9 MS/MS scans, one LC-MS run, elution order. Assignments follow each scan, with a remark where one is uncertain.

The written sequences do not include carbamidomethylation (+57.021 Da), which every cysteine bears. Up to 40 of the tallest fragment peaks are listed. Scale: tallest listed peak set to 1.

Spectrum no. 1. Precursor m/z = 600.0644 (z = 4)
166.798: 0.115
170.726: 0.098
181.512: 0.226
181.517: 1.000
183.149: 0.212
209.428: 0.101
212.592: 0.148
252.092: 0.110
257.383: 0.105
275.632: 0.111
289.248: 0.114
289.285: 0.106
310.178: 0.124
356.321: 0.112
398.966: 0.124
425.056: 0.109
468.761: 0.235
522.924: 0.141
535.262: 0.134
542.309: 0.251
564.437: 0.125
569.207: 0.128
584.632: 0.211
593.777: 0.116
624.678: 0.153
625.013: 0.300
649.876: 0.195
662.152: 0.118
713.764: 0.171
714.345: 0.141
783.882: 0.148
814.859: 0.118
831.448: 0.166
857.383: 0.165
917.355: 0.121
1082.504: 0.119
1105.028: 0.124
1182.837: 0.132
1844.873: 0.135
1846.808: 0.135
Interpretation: no confident match

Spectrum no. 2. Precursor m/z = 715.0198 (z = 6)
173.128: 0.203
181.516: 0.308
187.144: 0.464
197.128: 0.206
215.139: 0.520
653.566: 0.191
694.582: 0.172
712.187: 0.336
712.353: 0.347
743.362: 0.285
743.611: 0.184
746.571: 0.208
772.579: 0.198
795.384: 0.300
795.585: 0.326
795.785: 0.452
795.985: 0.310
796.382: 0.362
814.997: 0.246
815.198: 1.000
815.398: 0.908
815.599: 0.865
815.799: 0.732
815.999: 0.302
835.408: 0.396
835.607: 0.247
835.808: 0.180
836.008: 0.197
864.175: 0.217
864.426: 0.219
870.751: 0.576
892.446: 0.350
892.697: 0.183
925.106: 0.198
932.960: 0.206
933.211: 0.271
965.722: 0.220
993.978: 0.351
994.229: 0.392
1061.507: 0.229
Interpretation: LTVDEYLAAKPDPVYPFSRPVCGHMNADHLEDGKAMIK
Probability correct: 0.60
Ions assigned: 187.144 (a2); 197.128 (b2-H2O); 215.139 (b2); 712.187 (prec-NH3 6+); 712.353 (y13-H2O 2+); 870.751 (y23 3+); 925.106 (y24 3+)

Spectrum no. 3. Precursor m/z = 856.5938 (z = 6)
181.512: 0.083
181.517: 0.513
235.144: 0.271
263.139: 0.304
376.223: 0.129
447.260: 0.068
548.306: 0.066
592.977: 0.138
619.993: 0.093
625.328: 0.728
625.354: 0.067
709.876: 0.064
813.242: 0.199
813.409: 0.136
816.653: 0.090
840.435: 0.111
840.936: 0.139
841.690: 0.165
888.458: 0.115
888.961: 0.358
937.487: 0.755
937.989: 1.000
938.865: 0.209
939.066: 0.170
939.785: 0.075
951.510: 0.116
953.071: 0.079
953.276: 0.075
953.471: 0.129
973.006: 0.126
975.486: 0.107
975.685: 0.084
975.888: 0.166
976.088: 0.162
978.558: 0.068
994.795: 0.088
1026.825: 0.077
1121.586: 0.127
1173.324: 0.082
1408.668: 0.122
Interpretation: unassigned

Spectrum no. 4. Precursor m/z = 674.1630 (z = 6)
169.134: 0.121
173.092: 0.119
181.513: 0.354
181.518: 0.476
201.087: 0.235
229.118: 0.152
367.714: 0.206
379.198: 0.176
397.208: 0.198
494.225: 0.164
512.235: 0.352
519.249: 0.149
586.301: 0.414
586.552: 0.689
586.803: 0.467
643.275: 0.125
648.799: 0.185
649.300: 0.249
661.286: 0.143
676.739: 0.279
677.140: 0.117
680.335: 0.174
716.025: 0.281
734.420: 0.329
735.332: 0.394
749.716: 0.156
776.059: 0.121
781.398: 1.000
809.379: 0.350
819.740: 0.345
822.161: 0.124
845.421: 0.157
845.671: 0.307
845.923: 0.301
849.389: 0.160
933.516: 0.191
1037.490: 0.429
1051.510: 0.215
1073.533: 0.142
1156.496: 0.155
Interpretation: no peptide assigned

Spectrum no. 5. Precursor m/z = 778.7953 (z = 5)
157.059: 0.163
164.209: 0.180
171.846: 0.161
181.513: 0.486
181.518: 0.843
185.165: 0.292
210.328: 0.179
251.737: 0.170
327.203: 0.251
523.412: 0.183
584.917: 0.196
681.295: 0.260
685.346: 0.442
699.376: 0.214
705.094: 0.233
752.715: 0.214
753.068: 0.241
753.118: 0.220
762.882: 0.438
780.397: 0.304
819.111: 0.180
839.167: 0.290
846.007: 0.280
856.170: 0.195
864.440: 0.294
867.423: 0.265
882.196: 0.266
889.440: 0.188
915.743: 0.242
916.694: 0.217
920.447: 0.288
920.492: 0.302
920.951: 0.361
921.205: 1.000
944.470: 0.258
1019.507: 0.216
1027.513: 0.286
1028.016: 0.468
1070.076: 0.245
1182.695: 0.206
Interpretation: no reliable match

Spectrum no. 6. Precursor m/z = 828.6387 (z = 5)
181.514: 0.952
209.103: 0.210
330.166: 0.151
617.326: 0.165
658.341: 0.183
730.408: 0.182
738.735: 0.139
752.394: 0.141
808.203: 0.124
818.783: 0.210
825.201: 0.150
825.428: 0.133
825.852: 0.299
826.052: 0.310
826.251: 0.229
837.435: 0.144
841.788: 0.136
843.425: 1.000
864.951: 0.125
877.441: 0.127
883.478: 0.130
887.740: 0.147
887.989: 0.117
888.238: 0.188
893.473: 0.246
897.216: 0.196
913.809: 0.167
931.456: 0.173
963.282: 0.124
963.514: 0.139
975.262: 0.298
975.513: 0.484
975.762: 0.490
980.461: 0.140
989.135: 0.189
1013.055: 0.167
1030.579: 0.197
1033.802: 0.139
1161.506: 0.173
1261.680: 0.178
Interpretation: no reliable match

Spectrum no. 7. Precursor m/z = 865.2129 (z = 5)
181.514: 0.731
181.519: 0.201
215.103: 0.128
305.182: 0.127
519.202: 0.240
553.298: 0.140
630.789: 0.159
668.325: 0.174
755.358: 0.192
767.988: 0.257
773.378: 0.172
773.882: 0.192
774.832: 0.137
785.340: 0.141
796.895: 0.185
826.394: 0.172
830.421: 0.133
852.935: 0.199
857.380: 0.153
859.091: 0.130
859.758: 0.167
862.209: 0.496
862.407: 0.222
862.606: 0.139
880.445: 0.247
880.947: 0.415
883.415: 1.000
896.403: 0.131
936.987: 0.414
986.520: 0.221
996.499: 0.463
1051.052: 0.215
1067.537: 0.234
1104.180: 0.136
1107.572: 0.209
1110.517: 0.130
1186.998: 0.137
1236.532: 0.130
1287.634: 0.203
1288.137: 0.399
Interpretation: unassigned

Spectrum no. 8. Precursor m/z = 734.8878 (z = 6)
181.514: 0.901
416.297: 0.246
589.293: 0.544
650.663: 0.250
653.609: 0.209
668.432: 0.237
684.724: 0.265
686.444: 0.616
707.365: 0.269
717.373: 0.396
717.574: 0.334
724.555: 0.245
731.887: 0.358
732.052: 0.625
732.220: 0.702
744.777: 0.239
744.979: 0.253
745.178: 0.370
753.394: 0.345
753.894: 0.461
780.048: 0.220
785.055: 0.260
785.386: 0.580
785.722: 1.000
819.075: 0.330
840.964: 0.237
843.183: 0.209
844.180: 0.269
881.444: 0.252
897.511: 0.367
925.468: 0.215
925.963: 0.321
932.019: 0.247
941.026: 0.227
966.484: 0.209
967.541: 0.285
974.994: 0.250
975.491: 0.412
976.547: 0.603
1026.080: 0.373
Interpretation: not identified

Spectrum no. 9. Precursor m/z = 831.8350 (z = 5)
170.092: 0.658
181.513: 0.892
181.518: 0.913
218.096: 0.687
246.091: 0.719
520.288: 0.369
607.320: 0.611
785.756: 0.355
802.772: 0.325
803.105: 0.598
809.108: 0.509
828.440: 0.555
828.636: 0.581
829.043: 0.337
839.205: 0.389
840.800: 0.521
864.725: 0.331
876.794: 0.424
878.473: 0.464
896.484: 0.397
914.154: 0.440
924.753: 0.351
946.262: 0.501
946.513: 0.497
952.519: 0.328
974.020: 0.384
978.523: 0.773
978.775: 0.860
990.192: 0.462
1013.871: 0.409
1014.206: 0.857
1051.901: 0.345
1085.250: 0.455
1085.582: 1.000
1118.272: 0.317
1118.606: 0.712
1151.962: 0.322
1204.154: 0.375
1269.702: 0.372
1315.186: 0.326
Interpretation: NMESLEVVTLADLLCLYINHRPLFNVTHADIVAAFR
Probability correct: 0.45
Ions assigned: 218.096 (a2); 246.091 (b2); 914.154 (y23 3+); 974.020 (y17-NH3 2+); 990.192 (y25 3+); 1013.871 (y26 3+); 1014.206 (y26 3+ isotope); 1085.250 (y28 3+); 1085.582 (y28 3+ isotope); 1118.272 (y29 3+); 1118.606 (y29 3+ isotope)

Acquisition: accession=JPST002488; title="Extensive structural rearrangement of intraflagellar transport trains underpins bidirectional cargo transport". The analysed material came from Chlamydomonas reinhardtii. Deciliated cilia cross-linked in situ with 1 mM DSSO, acetone precipitated, reduced, alkylated, digested with trypsin/LysC, C18 desalted, fractionated by Superdex 30 size exclusion chromatography; Orbitrap Eclipse LC-MS with FAIMS at several compensation voltages. Conditions of this sample: strain: CC-4422 (dhc1b-3, mt+); genotype: dhc1b-3 temperature-sensitive dynein-2 heavy chain mutant; material: cilia; treatment: 34 °C for 10 hours, in situ DSSO cross-linking; medium: Tris-acetate-phosphate (TAP); extract: DSSO cross-linked peptides, size exclusion chromatography fraction; fraction: SEC B2. Cleaved with trypsin. The instrument was Orbitrap Eclipse.